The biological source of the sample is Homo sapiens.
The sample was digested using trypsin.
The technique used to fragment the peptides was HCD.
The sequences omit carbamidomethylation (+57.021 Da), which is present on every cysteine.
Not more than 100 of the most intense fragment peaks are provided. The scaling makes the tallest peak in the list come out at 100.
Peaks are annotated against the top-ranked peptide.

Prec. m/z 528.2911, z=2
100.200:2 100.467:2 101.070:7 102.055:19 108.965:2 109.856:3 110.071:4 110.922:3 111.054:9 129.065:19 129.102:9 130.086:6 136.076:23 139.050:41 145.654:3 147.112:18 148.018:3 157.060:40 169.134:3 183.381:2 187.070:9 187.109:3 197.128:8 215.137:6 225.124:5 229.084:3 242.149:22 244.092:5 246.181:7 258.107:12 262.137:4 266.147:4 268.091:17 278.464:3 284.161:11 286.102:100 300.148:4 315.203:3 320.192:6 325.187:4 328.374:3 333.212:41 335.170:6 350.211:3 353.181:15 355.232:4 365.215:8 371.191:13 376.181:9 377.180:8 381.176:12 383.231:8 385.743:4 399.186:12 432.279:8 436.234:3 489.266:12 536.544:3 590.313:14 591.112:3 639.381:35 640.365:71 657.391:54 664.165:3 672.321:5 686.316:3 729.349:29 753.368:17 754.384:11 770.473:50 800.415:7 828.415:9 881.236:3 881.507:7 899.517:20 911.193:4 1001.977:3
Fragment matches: 147.112 -> y1+, 246.181 -> y2+, 333.212 -> y3+, 432.279 -> y4+, 657.391 -> y6+, 770.473 -> y7+, 385.743 -> y7++, 899.517 -> y8+, 157.060 -> b2+, 286.102 -> b3+, 399.186 -> b4+, 129.102 -> y1-H2O+, 130.086 -> y1-NH3+, 315.203 -> y3-H2O+, 639.381 -> y6-H2O+, 640.365 -> y6-NH3+, 320.192 -> y6-H2O++, 881.507 -> y8-H2O+, 139.050 -> b2-H2O+, 268.091 -> b3-H2O+, 381.176 -> b4-H2O+, 129.065 -> a2+, 258.107 -> a3+, 371.191 -> a4+, 169.134 -> internal-PV-CO, 187.070 -> internal-GE, 187.109 -> internal-VS, 197.128 -> internal-PV, 242.149 -> internal-IQ, 266.147 -> internal-PVS-H2O, 284.161 -> internal-PVS, 325.187 -> internal-QPV, 383.231 -> internal-PVSV, 101.070 -> Q immonium, 102.055 -> E immonium
Likeliest peptide: (ac)-GGEIQPVSVK
Chance of being right: 99%
Next best: none
Modifications: acetylation on the N-terminus
Chemical formula: C46H78N12O16
Error: +1.7 ppm
Explained intensity: 72%
Neutral mass: 1054.568 Da
Order not fixed by the main ion series: G1-G2, Q5-P6